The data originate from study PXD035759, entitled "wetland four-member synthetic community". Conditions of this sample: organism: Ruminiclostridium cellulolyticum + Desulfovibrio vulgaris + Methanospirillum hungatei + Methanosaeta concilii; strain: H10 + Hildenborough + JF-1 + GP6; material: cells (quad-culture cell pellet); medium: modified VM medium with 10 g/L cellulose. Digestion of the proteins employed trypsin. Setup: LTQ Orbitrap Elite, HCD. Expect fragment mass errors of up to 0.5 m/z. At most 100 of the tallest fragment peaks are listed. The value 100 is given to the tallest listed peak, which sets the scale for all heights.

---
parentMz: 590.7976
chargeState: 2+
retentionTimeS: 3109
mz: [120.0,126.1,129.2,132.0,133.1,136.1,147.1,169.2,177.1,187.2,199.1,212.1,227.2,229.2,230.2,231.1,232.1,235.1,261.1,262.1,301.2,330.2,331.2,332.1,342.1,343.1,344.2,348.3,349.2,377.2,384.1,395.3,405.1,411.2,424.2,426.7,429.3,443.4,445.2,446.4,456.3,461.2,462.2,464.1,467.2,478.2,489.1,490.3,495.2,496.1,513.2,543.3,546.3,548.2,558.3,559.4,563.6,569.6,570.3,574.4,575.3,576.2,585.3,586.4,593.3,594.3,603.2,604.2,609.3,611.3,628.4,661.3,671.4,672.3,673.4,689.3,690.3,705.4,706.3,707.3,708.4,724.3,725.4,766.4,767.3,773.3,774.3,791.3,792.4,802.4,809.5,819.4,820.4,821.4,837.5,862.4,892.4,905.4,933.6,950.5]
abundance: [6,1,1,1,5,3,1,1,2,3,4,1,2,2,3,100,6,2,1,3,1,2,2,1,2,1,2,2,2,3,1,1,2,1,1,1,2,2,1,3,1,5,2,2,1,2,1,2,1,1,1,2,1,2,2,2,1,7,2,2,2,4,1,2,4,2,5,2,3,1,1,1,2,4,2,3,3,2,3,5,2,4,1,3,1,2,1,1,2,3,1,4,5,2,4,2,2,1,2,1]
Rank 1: LIDNFSFIPD [99%]
PTMs: none | Chemical formula: C56H81N11O17 | Calculated mass: 1179.5812 Da | Bonds covered: 5 of 9 | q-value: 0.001 | From protein: Pantothenate synthetase (panC, B8I2Z3) | Residues: 272-281 | Protein's organism: Ruminiclostridium cellulolyticum | Measured neutral mass: 1179.581 Da | Residues the ladder does not order: D3-F5, P9-D10
Interpreted peaks: 120.0 = imm F | 199.1 = a2 | 227.2 = b2 | 231.1 = y2 | 344.2 = y3 | 603.2 = b5 | 604.2 = b5 isotope | 672.3 = b6-18 | 690.3 = b6 | 707.3 = y6-18 | 708.4 = y6-18 isotope | 819.4 = b7-18 | 820.4 = b7-17 | 837.5 = b7 | 933.6 = b8-17